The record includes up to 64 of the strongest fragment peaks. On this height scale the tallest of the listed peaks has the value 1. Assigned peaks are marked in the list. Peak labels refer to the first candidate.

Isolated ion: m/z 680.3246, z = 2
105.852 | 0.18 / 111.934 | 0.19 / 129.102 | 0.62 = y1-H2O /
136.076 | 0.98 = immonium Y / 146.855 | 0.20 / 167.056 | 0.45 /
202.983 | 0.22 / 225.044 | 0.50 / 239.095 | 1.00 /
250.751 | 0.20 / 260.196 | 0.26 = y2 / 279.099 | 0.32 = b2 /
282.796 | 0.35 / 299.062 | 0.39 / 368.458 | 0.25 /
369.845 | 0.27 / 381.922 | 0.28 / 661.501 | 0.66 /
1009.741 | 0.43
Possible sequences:
1. YDENTGKYEIK (0.60)
Measured neutral mass: 1358.635 Da

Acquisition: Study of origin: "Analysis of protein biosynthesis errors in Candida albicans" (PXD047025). The biological source of the sample is Candida albicans. Conditions of this sample: strain: T0; genotype: wild type; material: cells; medium: YPD; time: exponential phase (OD 1.0-1.5). The proteins were cleaved with trypsin. The instrument used was Q Exactive.